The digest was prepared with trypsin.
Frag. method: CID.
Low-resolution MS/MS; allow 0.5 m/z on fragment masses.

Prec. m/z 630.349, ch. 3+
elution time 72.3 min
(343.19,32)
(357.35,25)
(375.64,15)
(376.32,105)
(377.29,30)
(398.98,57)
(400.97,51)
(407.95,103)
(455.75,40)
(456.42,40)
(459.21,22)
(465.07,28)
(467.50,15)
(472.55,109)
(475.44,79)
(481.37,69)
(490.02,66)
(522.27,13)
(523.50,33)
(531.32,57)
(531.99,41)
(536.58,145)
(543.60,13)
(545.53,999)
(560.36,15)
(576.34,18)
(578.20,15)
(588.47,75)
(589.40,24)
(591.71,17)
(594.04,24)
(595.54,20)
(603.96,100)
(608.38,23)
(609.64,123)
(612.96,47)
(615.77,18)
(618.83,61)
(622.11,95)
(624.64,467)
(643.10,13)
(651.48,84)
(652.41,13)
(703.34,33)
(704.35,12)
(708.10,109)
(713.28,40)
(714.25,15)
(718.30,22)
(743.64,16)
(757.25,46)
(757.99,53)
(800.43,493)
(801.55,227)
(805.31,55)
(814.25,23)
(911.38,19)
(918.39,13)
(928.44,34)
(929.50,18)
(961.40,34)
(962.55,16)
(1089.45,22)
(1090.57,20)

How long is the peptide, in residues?
13 residues.

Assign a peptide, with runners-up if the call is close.
[TMT6plex]-MASGHTFQPDLVK[TMT6plex] [near certain, 99%]

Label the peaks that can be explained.
* 545.53 = b8(2+)
* 800.43 = y5
* 624.64 = prec-H2O(3+)
* 801.55 = y5 isotope
* 536.58 = b8-H2O(2+)
* 708.10 = b11(2+)
* 472.55 = b7-H2O(2+)
* 376.32 = y1
* 407.95 = b6(2+)
* 651.48 = b10(2+)
* 475.44 = y2
* 588.47 = y3
* 481.37 = b7(2+)
* 713.28 = b5
* 961.40 = b7
* 377.29 = y1 isotope
* 465.07 = y6(2+)
* 357.35 = b5(2+)
* 594.04 = b9(2+)
* 589.40 = y3 isotope
* 1089.45 = b8
* 962.55 = b7 isotope
* 714.25 = b5 isotope

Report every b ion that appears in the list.
b5, b6, b7, b8, b9, b10 and b11.

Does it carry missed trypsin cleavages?
There are none.

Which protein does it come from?
Acetoacetyl-CoA synthetase (Aacs, Q9D2R0), residues 589 to 601.

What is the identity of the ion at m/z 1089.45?
Ion: b8. m/z: 1089.45. Corresponds to the first 8 residues (MASGHTFQ), charge 1+.